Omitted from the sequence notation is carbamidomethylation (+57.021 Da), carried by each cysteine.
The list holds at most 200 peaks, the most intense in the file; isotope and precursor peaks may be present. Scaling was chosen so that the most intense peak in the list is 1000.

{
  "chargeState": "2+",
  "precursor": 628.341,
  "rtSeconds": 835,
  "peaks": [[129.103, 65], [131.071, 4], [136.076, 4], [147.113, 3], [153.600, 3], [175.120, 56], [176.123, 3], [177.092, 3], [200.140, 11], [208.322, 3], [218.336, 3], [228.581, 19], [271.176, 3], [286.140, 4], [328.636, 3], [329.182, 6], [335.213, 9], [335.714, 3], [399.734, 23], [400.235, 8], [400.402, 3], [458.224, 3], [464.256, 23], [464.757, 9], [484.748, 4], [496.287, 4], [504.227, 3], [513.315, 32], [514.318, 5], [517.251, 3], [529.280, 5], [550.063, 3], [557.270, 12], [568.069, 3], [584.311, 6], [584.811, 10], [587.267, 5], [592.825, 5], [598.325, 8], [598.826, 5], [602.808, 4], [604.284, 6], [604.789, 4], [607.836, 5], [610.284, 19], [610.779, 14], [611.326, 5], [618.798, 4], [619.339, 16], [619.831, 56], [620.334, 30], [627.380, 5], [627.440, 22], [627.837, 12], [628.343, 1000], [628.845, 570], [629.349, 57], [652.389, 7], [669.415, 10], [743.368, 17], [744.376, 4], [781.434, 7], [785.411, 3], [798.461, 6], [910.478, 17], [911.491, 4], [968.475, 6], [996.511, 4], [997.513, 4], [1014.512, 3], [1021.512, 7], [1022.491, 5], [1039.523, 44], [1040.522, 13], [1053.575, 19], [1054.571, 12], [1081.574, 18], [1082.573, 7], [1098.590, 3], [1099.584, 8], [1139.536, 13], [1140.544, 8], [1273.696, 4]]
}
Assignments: 175.120 = y1 +R, 513.315 = y4 +PQI, 669.415 = y5 +R, 335.213 = y5(2+), 798.461 = y6 +E, 399.734 = y6(2+), 464.256 = y7(2+) +E, 592.825 = y9(2+) +KE, 200.140 = b2 +AK, 329.182 = b3 +E, 458.224 = b4 +E, 587.267 = b5 +E, 743.368 = b6 +R, 968.475 = b8 +PQ, 484.748 = b8(2+), 1081.574 = b9 +I, 271.176 = y2-NH3, 496.287 = y4-NH3, 652.389 = y5-NH3, 781.434 = y6-NH3, 910.478 = y7-NH3, 1039.523 = y8-NH3, 584.311 = y9-NH3(2+), 1053.575 = a9, 619.339 = prec-H2O(2+), 619.831 = prec-NH3(2+), 628.343 = prec(2+), 176.123 = y1 13C, 335.714 = y5(2+) 13C, 400.235 = y6(2+) 13C, 464.757 = y7(2+) 13C, 514.318 = y4 13C, 620.334 = prec-NH3(2+) 13C, 628.845 = prec(2+) 13C, 629.349 = prec(2+) 13C2, 744.376 = b6 13C, 1040.522 = y8-NH3 13C, 1054.571 = a9 13C, 1082.573 = b9 13C
Leading candidate: AKEEERPQIR - 99%
PTMs: none
Formula: C52H90N18O18
Explained intensity: 86%
Backbone bonds with an ion: 8 of 9
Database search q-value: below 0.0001
Protein's organism: Homo sapiens
Observed mass: 1254.667 Da

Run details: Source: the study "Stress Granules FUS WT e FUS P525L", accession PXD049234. The sample is from Homo sapiens. Arsenite-induced stress granules enriched by mild lysis and differential centrifugation, immunoprecipitated via GFP-G3BP1 on magnetic beads; on-bead reduction, alkylation, digestion, desalting; LC-MS/MS on Orbitrap Exploris 480, positive ESI. Experimental condition: material: stress granule immunoprecipitate; genotype: FUS P525L; treatment: anti-GFP pull-down (GFP-G3BP1); stress: sodium arsenite 0.5 mM. Proteolysis: trypsin. The instrument was Orbitrap Exploris 480, and the fragmentation method was HCD.